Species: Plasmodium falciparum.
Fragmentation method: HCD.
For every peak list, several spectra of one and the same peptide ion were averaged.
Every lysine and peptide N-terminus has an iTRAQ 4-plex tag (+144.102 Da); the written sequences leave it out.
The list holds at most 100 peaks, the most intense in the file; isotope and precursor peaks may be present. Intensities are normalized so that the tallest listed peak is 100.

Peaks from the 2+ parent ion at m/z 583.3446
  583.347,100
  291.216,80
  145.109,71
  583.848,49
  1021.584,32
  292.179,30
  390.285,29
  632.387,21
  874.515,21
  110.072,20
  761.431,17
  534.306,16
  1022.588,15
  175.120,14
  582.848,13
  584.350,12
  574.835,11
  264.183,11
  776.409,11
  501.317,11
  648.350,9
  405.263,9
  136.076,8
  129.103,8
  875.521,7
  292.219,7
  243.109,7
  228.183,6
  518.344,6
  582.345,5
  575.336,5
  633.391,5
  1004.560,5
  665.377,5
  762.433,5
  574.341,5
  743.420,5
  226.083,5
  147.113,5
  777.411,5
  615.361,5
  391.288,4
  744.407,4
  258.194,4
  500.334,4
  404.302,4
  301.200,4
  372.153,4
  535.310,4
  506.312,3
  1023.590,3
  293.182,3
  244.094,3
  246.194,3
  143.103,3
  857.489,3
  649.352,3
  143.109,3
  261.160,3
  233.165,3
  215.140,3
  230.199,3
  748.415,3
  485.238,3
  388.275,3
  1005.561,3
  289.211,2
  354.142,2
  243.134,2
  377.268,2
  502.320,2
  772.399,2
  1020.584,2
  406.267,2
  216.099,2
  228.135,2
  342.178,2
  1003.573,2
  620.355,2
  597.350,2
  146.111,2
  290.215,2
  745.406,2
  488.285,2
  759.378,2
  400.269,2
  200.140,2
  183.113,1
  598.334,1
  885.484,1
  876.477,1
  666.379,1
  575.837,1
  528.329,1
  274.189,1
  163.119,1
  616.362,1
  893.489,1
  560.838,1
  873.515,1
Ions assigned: y1 +K at 291.216, y2 +V at 390.285, y3 +Q at 518.344, y4 +N at 632.387, y5 +E at 761.431, y6 +L at 874.515, b1 +F at 292.179, b2 +L at 405.263, b3 +E at 534.306, b4 +N at 648.350, b5 +Q at 776.409, y1-17 at 274.189, y3-18 at 500.334, y3-17 at 501.317, y4-17 at 615.361, y5-18 at 743.420, y5-17 at 744.407, b5-17 at 759.378, a1 at 264.183, a2 at 377.268, a3 at 506.312, a4 at 620.355, a5 at 748.415, p-18^2 at 574.341, p-17^2 at 574.835, p^2 at 583.347, QV-28 internal at 200.140, LE-28 internal at 215.140, EN-28 internal at 216.099, EN-18 internal at 226.083, QV internal at 228.135, NQ internal at 243.109, LE internal at 243.134, EN internal at 244.094, NQV internal at 342.178, ENQ-18 internal at 354.142, ENQ internal at 372.153, LENQ internal at 485.238, intact tag at 145.109, intact tag isotope at 146.111, y1 isotope at 292.219, b1 isotope at 293.182, y2 isotope at 391.288, b2 isotope at 406.267, y3-17 isotope at 502.320, b3 isotope at 535.310, p-17^2 isotope at 575.336, p-17^2 2nd isotope at 575.837, p^2 isotope at 583.848, p^2 2nd isotope at 584.350, y4-17 isotope at 616.362, y4 isotope at 633.391, b4 isotope at 649.352, y5-17 isotope at 745.406, y5 isotope at 762.433, b5 isotope at 777.411, y6 isotope at 875.521
Best candidate: FLENQVK
Confidence: 0.99
Elemental formula: C48[13C]6H88N12[15N]2O14 | Calculated monoisotopic mass: 1164.6746 Da | Share of listed intensity explained: 76% | Bonds covered: 6 of 6 | Order not shown by the fragments: none